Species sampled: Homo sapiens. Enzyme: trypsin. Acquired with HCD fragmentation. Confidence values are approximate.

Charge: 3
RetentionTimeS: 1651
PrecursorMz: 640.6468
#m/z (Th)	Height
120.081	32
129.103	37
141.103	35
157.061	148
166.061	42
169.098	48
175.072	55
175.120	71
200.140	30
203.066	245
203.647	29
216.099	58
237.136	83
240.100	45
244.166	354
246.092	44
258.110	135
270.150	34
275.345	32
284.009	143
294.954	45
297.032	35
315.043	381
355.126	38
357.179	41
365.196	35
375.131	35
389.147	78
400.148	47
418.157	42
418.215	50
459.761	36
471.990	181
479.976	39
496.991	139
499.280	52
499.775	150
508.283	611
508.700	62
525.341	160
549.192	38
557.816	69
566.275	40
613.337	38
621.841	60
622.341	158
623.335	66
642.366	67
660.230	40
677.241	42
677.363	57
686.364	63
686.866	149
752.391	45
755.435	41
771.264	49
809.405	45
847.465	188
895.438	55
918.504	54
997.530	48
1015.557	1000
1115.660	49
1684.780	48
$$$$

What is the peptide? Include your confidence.
SDTNMEQVPATNDTIKR (near certain, 99%)

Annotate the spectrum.
- 1015.557: y9
- 508.283: y9^2
- 203.066: b2
- 847.465: y7
- 499.775: y9-NH3^2
- 258.110: EQ internal
- 389.147: MEQ internal
- 175.120: y1
- 557.816: y10^2
- 686.364: y12^2
- 621.841: y11^2
- 216.099: TN internal
- 677.363: y12-H2O^2
- 175.072: a2
- 918.504: y8
- 499.280: y9-H2O^2
- 169.098: PA internal
- 400.148: b4-H2O
- 240.100: EQ-H2O internal
- 246.092: NM internal
- 418.157: b4
- 357.179: EQV internal
- 660.230: b6-H2O
- 549.192: b5
- 613.337: y11-NH3^2
- 459.761: y8^2
- 365.196: y6-NH3^2
- 141.103: PA-CO internal
- 375.131: NME internal
- 200.140: y3-NH3^2

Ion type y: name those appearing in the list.
y1, y7, y8, y9, y10, y11 and y12.

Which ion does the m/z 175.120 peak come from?
m/z 175.120 is labelled y1, which refers to the last residue (R), charge 1+.

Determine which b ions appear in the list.
b2, b4 and b5.

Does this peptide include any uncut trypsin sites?
Missed after K16; count 1.